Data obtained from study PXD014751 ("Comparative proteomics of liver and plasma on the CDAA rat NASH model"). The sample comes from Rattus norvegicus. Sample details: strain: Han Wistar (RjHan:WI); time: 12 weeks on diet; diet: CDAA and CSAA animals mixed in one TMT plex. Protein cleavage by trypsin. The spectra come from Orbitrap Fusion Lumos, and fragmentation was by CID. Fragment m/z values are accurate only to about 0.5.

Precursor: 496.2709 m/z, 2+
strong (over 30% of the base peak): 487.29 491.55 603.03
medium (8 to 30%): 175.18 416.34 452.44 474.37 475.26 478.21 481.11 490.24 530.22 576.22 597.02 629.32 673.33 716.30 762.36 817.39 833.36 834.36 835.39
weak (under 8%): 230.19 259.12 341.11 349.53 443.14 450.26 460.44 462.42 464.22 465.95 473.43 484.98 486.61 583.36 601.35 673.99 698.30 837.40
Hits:
  [TMT6plex]-GENVSTR | confident
Mods: a TMT 6/10/11-plex tag on the N-terminus
Formula: C37[13C]4H71N12[15N]O15
Share of listed intensity explained: 37%
Bonds covered: 5 of 6
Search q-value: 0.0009
Protein match: Long-chain fatty acid transport protein 5 (Slc27a5, Q9ES38)
Protein's organism: Rattus norvegicus
Residues whose order the peaks leave open: G1-E2
Ions assigned: y1 at 175.18 | b2 at 416.34 | y4 at 462.42 | prec-H2O 2+ at 487.29 | b3 at 530.22 | y5 at 576.22 | a4 at 601.35 | b4 at 629.32 | b5-H2O at 698.30 | b5 at 716.30 | b6 at 817.39